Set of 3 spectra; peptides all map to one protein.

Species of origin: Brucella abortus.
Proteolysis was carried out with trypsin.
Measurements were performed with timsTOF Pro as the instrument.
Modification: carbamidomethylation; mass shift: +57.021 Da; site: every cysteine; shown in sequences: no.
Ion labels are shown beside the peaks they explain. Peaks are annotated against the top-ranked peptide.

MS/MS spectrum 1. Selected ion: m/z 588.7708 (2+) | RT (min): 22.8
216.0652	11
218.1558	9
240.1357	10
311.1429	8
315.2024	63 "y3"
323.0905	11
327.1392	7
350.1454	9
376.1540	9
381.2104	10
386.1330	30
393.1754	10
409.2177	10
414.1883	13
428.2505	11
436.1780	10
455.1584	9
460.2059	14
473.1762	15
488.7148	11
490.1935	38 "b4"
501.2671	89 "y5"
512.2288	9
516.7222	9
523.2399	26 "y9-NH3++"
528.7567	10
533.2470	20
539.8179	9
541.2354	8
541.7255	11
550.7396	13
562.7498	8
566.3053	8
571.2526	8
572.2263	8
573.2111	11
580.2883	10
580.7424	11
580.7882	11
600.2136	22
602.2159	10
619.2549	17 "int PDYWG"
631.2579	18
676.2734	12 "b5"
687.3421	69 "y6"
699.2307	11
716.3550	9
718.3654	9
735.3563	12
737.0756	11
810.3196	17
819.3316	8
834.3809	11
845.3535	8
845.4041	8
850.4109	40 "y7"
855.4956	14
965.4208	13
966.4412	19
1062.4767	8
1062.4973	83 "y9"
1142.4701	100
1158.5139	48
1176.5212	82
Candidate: NPDYWGEPAK [99%]

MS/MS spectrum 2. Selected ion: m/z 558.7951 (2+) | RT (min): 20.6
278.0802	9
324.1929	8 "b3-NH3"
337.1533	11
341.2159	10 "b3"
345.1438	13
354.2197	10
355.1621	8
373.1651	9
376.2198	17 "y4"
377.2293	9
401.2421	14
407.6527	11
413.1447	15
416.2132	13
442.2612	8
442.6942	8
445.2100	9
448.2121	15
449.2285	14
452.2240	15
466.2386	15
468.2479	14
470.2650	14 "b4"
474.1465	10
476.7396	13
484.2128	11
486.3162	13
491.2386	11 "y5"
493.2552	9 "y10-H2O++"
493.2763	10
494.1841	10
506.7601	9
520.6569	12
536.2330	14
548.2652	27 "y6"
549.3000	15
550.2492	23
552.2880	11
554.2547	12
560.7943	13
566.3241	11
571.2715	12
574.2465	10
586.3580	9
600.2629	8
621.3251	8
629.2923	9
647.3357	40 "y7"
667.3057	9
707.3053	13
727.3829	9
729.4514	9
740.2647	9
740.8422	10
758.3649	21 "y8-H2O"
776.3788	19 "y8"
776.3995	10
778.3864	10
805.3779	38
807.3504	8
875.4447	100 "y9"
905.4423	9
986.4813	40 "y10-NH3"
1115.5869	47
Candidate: LQVEVGDTAGK [90%]

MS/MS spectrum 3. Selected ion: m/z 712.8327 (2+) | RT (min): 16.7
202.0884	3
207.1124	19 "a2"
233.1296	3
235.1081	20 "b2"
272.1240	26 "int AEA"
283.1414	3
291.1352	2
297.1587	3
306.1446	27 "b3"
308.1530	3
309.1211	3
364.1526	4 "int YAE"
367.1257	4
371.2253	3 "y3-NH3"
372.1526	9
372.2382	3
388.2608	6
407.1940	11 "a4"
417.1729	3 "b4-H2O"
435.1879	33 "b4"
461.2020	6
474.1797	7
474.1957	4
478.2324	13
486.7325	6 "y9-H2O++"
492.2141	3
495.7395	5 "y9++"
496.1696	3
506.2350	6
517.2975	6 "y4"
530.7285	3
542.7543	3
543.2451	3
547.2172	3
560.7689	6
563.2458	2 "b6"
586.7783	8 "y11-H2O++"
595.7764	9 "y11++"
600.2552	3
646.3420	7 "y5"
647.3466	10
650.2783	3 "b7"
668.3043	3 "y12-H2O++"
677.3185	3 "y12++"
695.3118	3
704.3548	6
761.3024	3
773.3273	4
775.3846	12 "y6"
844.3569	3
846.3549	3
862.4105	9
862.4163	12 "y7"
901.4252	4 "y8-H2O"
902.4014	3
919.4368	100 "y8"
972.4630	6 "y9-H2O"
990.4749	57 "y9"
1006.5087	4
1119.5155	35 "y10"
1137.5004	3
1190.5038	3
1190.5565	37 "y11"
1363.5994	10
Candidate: AYAEAGSEEEQLK [99%]

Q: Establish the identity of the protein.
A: ABC transporter, periplasmic substrate-binding protein (BruAb2_0952, Q576V0).

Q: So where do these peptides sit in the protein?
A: NPDYWGEPAK (198-207), LQVEVGDTAGK (252-262), AYAEAGSEEEQLK (428-440).

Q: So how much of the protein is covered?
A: They cover 7% of the protein, 34 of its 492 residues.